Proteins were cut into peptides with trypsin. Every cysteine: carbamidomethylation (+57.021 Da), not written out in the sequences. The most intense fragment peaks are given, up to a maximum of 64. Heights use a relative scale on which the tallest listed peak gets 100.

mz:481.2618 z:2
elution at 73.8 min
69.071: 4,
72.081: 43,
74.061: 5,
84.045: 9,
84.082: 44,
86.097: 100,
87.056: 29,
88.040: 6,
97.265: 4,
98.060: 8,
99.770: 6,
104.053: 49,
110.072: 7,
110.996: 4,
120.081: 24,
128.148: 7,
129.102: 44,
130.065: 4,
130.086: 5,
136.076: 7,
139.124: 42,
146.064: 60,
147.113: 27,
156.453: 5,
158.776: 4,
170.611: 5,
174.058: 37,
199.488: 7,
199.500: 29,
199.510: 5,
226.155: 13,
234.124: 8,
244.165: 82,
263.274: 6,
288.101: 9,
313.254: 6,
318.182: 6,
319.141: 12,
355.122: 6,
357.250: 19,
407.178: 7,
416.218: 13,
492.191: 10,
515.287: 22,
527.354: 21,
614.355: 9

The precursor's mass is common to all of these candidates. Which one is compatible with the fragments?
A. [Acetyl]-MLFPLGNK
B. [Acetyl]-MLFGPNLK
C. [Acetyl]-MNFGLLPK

Answer: C
Matched ions (b and y): 3 for A, 2 for B and 7 for C.

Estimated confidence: 0.99
Fragment annotation: immonium L/I 86.097 | y2 244.165 | a1 146.064 | immonium M 104.053 | y1-H2O 129.102 | immonium K-NH3 84.082 | b1 174.058 | immonium N 87.056 | y1 147.113 | immonium F 120.081 | y5 527.354 | y3 357.250 | y2-H2O 226.155 | internal NFG 319.141 | b4 492.191 | b2 288.101 | a3 407.178 | internal FGL 318.182 | y1-NH3 130.086